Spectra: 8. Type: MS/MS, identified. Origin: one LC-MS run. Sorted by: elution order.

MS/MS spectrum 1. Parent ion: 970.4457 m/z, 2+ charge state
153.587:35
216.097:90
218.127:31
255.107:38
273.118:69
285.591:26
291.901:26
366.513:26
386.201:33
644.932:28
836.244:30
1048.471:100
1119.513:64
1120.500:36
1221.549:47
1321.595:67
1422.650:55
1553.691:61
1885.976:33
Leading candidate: NTGIMTTTAGSGNSQSQQR via the M+1 peak
Match confidence: very likely, 90%
Monoisotopic mass: 1937.8861 Da | Backbone bonds with an ion: 7 of 18 | Species: Nitrospira moscoviensis
Fragment matches:
* 216.097 = b2
* 255.107 = b3-H2O
* 273.118 = b3
* 386.201 = b4
* 1048.471 = y10
* 1119.513 = y11
* 1321.595 = y13
* 1422.650 = y14
* 1553.691 = y15

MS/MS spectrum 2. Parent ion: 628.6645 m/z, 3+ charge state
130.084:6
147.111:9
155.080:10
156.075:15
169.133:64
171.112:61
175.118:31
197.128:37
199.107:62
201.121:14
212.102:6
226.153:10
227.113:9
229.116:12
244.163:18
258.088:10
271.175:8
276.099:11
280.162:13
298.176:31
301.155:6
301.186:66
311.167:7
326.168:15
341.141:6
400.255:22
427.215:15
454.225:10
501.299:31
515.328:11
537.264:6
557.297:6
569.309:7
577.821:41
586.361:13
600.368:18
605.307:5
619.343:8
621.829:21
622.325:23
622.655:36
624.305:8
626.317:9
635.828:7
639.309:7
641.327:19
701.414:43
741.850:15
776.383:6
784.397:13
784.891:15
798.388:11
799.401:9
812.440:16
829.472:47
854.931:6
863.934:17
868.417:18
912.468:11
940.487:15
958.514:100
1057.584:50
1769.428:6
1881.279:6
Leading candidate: RAALNDREQNEAGGILR via the M+1 peak
Match confidence: very likely, 90%
Monoisotopic mass: 1881.9769 Da | Backbone bonds with an ion: 7 of 16 | Species: Nitrospira moscoviensis
Fragment matches:
* 175.118 = y1
* 271.175 = y2-NH3
* 515.328 = y5
* 586.361 = y6
* 621.829 = y11²⁺
* 622.325 = precursor-H2O³⁺
* 622.655 = precursor-NH3³⁺
* 624.305 = b6-NH3
* 641.327 = b6
* 741.850 = b14²⁺
* 784.397 = y14-NH3²⁺
* 798.388 = b15²⁺
* 854.931 = b16²⁺
* 863.934 = y16²⁺
* 940.487 = y9-NH3

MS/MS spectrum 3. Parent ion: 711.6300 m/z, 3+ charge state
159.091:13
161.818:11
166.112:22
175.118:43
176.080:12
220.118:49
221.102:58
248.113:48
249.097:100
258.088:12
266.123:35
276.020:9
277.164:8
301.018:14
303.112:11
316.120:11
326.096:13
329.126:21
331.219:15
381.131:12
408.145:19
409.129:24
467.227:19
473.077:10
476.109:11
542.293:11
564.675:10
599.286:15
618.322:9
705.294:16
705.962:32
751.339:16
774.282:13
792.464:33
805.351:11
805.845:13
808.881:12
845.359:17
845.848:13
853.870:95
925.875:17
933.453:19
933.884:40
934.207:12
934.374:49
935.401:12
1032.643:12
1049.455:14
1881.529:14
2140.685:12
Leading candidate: QHC(+57.02)PC(+57.02)AAC(+57.02)VDEWTGERR via the M+1 peak
Match confidence: very likely, 90%
Monoisotopic mass: 2130.8782 Da | Backbone bonds with an ion: 7 of 16 | Species: Nitrospira moscoviensis
Fragment matches:
* 159.091 = imm(W)
* 166.112 = y2²⁺
* 175.118 = y1
* 248.113 = b2-H2O
* 249.097 = b2-NH3
* 258.088 = internal-C(+57.02)P
* 266.123 = b2
* 303.112 = internal-C(+57.02)AA
* 329.126 = internal-PC(+57.02)A
* 331.219 = y2
* 408.145 = b3-H2O
* 409.129 = b3-NH3
* 467.227 = y7²⁺
* 618.322 = y5
* 705.294 = precursor-H2O³⁺
* 805.351 = y13²⁺
* 845.359 = y14-NH3²⁺
* 853.870 = y14²⁺
* 933.453 = y7
* 933.884 = y15²⁺

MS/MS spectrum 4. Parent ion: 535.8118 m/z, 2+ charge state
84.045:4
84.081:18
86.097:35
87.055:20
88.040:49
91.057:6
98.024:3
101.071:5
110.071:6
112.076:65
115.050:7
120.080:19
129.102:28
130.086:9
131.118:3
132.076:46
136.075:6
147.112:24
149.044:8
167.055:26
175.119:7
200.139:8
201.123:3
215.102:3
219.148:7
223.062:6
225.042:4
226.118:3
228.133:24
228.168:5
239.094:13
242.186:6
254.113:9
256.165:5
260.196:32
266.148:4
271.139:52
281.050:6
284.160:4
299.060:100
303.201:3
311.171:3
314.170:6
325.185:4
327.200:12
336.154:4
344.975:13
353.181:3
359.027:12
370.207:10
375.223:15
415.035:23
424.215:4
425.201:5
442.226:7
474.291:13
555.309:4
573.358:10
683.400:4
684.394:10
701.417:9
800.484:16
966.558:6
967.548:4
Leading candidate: NK(+27.99)VQVVDLK
Match confidence: very likely, 90%
Monoisotopic mass: 1069.6132 Da | Precursor mass error: -3.8 ppm | Backbone bonds with an ion: 7 of 8 | Species: Nitrospira moscoviensis
Fragment matches:
* 84.045 = imm(Q-NH3)
* 84.081 = imm(K-NH3)
* 86.097 = imm(L/I)
* 87.055 = a1
* 88.040 = imm(D)
* 101.071 = imm(Q)
* 129.102 = y1-H2O
* 130.086 = y1-NH3
* 147.112 = y1
* 242.186 = y2-H2O
* 254.113 = b2-NH3
* 260.196 = y2
* 271.139 = b2
* 314.170 = internal-VVD
* 327.200 = internal-VQV
* 353.181 = b3-NH3
* 370.207 = b3
* 375.223 = y3
* 442.226 = internal-QVVD
* 474.291 = y4
* 573.358 = y5
* 683.400 = y6-H2O
* 684.394 = y6-NH3
* 701.417 = y6
* 800.484 = y7

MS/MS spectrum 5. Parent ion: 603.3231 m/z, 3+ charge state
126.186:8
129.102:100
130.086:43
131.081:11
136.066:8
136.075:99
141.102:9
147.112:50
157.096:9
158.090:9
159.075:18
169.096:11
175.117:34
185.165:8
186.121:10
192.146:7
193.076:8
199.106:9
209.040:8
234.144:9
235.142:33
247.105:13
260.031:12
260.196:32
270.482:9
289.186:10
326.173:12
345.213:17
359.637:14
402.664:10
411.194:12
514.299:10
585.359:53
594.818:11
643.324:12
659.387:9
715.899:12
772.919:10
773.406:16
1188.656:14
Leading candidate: VYNDKGELLRETEIK via the M+1 peak
Match confidence: very likely, 85%
Monoisotopic mass: 1805.9523 Da | Backbone bonds with an ion: 5 of 14 | Species: Nitrospira moscoviensis
Fragment matches:
* 129.102 = y1-H2O
* 130.086 = y1-NH3
* 136.075 = imm(Y)
* 147.112 = y1
* 186.121 = y3-H2O²⁺
* 235.142 = a2
* 260.196 = y2
* 594.818 = b10²⁺
* 715.899 = y12²⁺
* 772.919 = y13²⁺
* 1188.656 = b10

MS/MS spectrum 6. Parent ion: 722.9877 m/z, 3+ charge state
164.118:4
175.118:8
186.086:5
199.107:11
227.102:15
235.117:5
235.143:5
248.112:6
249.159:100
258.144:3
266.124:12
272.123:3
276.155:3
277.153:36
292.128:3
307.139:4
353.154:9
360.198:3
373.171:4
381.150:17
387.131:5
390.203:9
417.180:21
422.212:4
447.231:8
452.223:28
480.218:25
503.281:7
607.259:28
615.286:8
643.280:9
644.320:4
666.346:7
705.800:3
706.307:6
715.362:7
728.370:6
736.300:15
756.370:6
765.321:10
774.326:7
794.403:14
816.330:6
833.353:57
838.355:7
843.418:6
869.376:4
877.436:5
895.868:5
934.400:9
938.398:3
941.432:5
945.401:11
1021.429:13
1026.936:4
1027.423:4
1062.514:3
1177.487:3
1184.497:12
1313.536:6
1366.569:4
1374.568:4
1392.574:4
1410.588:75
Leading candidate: LYVDGAHPEYSTPEC(+57.02)SNAR via the M+1 peak
Match confidence: near certain, 99%
Monoisotopic mass: 2164.9484 Da | Backbone bonds with an ion: 16 of 18 | Species: Nitrospira moscoviensis
Fragment matches:
* 175.118 = y1
* 186.086 = internal-NA
* 199.107 = internal-TP
* 227.102 = internal-PE
* 235.117 = internal-HP
* 249.159 = a2
* 266.124 = internal-GAH
* 272.123 = internal-VDG
* 277.153 = b2
* 360.198 = y3
* 381.150 = internal-DGAH
* 387.131 = internal-PEC(+57.02)
* 417.180 = y7²⁺
* 447.231 = y4
* 607.259 = y5
* 705.800 = y12²⁺
* 706.307 = y12²⁺ M+1
* 728.370 = a7
* 736.300 = y6
* 756.370 = b7
* 765.321 = y13-H2O²⁺
* 774.326 = y13²⁺
* 816.330 = y7-NH3
* 833.353 = y7
* 838.355 = y15²⁺
* 895.868 = y16²⁺
* 934.400 = y8
* 945.401 = y17²⁺
* 1021.429 = y9
* 1026.936 = y18²⁺
* 1184.497 = y10
* 1313.536 = y11
* 1392.574 = y12-H2O
* 1410.588 = y12

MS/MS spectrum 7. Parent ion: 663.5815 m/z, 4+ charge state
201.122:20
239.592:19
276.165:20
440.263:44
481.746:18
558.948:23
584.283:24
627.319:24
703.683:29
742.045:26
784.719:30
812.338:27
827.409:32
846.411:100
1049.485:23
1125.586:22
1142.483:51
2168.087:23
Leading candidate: IGEEIGELRDAVDQSRPDTEPPAR via the M+1 peak
Match confidence: very likely, 90%
Monoisotopic mass: 2649.2994 Da | Backbone bonds with an ion: 6 of 23 | Species: Nitrospira moscoviensis
Fragment matches:
* 440.263 = y4
* 627.319 = y11²⁺
* 703.683 = y19³⁺
* 827.409 = y15²⁺
* 846.411 = y23³⁺
* 1125.586 = y10

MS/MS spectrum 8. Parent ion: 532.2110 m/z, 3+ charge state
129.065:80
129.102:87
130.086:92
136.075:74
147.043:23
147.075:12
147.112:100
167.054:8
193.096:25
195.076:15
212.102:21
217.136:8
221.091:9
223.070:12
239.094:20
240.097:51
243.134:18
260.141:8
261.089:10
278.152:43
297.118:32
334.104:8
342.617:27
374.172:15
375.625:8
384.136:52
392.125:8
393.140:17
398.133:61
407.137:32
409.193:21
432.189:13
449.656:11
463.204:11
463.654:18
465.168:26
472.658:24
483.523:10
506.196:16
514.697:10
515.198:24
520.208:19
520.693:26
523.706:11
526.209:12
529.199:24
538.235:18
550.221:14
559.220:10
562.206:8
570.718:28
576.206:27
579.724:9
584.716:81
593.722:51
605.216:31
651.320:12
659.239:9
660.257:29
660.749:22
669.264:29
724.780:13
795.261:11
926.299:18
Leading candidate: EQGYAPEMIEMMK + a calcium ion in place of two protons (+37.947 Da) (site open)
Match confidence: very likely, 90%
Fragment matches:
* 129.102 = y1-H2O
* 130.086 = y1-NH3
* 136.075 = imm(Y)
* 147.112 = y1
* 240.097 = b2-H2O
* 260.141 = y2-H2O
* 278.152 = y2
* 297.118 = b3-H2O
* 374.172 = internal-MIE
* 409.193 = y3
* 514.697 = y8-H2O²⁺
* 523.706 = y8²⁺
* 526.209 = precursor-H2O³⁺
* 538.235 = y4
* 550.221 = y9-H2O²⁺
* 559.220 = y9²⁺
* 651.320 = y5
* 660.257 = y11-H2O²⁺
* 660.749 = y11-NH3²⁺
* 669.264 = y11²⁺
* 724.780 = y12-NH3²⁺
* 795.261 = b7-H2O
* 926.299 = b8-H2O

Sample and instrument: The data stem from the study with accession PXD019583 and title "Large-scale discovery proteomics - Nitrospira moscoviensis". The analysed material came from Nitrospira moscoviensis. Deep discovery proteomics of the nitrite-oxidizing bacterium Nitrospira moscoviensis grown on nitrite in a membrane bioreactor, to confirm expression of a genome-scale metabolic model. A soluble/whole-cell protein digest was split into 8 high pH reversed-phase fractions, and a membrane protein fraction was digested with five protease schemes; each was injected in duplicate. Digestion was done with trypsin. Source instrument: Q Exactive.